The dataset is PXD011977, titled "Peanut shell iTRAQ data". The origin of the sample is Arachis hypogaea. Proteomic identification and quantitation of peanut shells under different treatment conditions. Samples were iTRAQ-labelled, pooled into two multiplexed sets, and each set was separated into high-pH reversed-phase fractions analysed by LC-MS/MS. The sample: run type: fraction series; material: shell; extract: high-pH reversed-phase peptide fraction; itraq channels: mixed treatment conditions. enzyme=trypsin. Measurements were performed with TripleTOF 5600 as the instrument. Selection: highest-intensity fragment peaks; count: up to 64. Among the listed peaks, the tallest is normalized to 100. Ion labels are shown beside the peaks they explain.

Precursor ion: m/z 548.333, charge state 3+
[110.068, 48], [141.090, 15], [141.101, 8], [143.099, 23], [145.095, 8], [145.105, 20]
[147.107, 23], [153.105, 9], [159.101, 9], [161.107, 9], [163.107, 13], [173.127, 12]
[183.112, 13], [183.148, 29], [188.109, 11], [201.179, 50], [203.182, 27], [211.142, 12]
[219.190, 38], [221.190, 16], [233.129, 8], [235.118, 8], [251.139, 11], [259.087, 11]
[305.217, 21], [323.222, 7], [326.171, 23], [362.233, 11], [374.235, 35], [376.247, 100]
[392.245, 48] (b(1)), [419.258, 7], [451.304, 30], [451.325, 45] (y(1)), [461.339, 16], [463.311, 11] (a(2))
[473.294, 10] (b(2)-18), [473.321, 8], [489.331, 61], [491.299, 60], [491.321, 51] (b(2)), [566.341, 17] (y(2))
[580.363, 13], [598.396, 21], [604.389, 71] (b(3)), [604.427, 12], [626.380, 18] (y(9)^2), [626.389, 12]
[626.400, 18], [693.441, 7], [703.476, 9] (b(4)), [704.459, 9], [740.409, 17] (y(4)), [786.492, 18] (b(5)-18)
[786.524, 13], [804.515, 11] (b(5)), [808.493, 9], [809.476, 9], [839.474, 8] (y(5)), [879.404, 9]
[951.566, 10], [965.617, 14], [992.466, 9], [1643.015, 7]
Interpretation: [iTRAQ8plex]-SVIVTVSSDK[iTRAQ8plex] (confident, 99%)
PTMs: an iTRAQ 8-plex tag on the N-terminus and an iTRAQ 8-plex tag on K10
Elemental formula: C58[13C]14H127N17[15N]2O23
Theoretical neutral mass: 1641.9763 Da
Intensity explained: 25%
Cleavages seen: 8 of 9
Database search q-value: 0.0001
Source protein: ATP synthase subunit gamma (Ahy_A10g047851, A0A445B3M2)
Position in protein: 103-112
Species: Arachis hypogaea
Residues the ladder does not order: none